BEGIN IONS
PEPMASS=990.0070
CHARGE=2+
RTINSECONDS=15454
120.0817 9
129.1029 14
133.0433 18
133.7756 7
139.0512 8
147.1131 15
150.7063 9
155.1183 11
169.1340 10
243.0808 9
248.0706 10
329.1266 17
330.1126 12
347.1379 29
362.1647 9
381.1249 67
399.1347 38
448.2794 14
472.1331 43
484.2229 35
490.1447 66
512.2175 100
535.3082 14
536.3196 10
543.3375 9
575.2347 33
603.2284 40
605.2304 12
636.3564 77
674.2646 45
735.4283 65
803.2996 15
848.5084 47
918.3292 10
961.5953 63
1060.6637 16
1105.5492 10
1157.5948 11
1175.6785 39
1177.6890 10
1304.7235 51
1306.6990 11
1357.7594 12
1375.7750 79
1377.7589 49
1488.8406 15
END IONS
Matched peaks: y1 = 147.1131; y4 = 448.2794; y5 = 535.3082; y6 = 636.3564; y7 = 735.4283; y8 = 848.5084; y9 = 961.5953; y10 = 1060.6637; y11 = 1175.6785; y12 = 1304.7235; y1-H2O = 129.1029
Possible identities:
* [+42.0106]-EMATISEDVIIVTSSLTK	90%
PTMs: acetylation on the N-terminus | Chemical formula: C85H147N19O32S | Precursor mass error: -9.4 ppm | Share of listed intensity explained: 32% | Source protein: Coatomer subunit gamma-2 (COPG2, Q9UBF2) | Residues: 94-111 | Species: Homo sapiens | Order not fixed by the main ion series: E1-S6, S15-T17

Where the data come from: Sample species: Homo sapiens. Sample conditions: material: cell line; strain: A2780. The proteins underwent trypsin digestion. MS2 fragmentation method: HCD.